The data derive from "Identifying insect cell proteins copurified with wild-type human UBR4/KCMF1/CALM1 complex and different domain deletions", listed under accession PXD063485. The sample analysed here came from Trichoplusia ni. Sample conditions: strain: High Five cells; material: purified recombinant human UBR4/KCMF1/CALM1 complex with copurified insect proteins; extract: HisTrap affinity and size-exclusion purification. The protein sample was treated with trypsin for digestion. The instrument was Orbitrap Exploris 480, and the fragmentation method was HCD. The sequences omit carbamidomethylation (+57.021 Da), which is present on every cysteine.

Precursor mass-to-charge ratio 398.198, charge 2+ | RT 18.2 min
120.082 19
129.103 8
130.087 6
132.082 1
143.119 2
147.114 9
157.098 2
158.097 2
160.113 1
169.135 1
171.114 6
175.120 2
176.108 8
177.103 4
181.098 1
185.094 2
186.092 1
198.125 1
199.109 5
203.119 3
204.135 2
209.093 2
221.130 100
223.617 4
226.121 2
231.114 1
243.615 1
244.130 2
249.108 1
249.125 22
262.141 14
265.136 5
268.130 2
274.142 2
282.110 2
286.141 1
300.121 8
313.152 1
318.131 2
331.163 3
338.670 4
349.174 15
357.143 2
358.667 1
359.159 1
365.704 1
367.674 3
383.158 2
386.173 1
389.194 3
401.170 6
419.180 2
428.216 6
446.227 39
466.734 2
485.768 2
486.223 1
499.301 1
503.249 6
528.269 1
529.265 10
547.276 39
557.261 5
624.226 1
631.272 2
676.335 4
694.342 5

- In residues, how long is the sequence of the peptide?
  7 amino acid residues.

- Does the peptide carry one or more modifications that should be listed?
  Nope.

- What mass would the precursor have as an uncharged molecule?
  It comes to 794.381 Da, via (m/z − 1.00728) × 2.

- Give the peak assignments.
  - 147.114: y1
- 262.141: y2
- 349.174: y3
- 446.227: y4
- 223.617: y4²⁺
- 547.276: y5
- 274.142: y5²⁺
- 694.342: y6
- 249.125: b2
- 129.103: y1-H2O
- 130.087: y1-NH3
- 244.130: y2-H2O
- 331.163: y3-H2O
- 428.216: y4-H2O
- 529.265: y5-H2O
- 265.136: y5-H2O²⁺
- 676.335: y6-H2O
- 338.670: y6-H2O²⁺
- 231.114: b2-H2O
- 631.272: b6-H2O
- 221.130: a2
- 389.194: precursor-H2O²⁺
- 157.098: internal PS-CO
- 171.114: internal TP-CO
- 181.098: internal TP-H2O
- 185.094: internal PS
- 199.109: internal TP
- 268.130: internal TPS-H2O
- 282.110: internal PSD-H2O
- 286.141: internal TPS
- 300.121: internal PSD
- 401.170: internal TPSD
- 120.082: imm(F)

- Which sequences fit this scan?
  TFTPSDK [99%]

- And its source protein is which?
  ubiquitinyl hydrolase 1 (LOC113501340, A0A7E5WC24), residues 316 to 322.

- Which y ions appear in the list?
  y1, y2, y3, y4, y5 and y6.

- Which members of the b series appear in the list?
  b2.